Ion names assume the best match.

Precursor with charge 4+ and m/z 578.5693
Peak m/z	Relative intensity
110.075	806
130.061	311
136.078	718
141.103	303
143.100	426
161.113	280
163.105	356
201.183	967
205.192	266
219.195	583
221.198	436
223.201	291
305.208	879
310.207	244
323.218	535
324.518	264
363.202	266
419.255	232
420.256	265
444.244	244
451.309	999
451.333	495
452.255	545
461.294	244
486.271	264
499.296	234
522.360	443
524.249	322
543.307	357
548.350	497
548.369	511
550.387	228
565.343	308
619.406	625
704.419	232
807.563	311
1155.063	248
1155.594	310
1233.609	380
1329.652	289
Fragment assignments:
  522.360 y2 +AK(+304.21)
  619.406 y3 +P
  310.207 y3++
  486.271 b6++
  324.518 b6+++
  1233.609 b8 +MM
First choice: (+304.21)-HTPPPHMMPPPPAPAK(+304.21)
Conf.: probable
Mods: an iTRAQ 8-plex tag on the N-terminus and an iTRAQ 8-plex tag on K16; Precursor error: -4.7 ppm; Cleavages seen: 4 of 15; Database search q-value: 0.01

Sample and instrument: The sample was obtained from Arachis hypogaea. Sample conditions: run type: fraction series; material: shell; extract: high-pH reversed-phase peptide fraction; itraq channels: mixed treatment conditions. The sample was digested using trypsin. Data were collected on TripleTOF 5600.